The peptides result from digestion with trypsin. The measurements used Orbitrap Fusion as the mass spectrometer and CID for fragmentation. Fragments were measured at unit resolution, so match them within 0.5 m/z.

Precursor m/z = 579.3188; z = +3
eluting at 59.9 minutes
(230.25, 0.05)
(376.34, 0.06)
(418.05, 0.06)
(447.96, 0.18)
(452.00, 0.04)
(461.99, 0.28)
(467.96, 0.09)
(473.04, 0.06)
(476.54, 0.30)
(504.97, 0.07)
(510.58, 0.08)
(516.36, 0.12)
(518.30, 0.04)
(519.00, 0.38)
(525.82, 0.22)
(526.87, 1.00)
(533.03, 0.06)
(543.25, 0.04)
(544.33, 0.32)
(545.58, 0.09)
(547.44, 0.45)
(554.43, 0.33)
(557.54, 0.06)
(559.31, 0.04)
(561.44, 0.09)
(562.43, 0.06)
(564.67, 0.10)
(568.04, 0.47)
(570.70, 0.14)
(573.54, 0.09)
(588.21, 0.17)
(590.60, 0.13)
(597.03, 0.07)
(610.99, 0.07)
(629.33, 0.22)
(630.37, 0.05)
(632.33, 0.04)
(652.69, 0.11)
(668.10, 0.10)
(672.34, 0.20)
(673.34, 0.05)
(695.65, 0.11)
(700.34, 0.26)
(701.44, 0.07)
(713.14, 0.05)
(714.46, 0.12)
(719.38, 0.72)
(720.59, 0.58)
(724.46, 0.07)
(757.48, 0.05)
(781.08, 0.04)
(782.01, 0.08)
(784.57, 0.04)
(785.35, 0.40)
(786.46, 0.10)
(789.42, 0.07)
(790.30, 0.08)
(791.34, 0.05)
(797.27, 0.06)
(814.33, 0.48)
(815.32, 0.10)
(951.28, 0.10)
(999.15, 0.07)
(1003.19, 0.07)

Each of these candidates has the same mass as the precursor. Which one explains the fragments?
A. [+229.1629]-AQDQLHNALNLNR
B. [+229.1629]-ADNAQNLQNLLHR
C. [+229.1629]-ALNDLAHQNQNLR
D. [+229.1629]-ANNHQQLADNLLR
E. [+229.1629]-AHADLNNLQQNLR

A, which is [+229.1629]-AQDQLHNALNLNR. Count of matched b and y ions: 18 for A, 3 for B, 4 for C, 9 for D and 4 for E.

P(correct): 0.99
Peak labels: 461.99 [b6++]; 476.54 [y8++]; 516.36 [y4]; 519.00 [b7++]; 533.03 [y9++]; 544.33 [b3]; 554.43 [b8++]; 573.54 [precursor-H2O+++]; 597.03 [y10++]; 610.99 [b9++]; 629.33 [y5]; 630.37 [y5 M+1]; 668.10 [b10++]; 672.34 [b4]; 673.34 [b4 M+1]; 700.34 [y6]; 701.44 [y6 M+1]; 724.46 [b11++]; 785.35 [b5]; 786.46 [b5 M+1]; 814.33 [y7]; 815.32 [y7 M+1]; 951.28 [y8]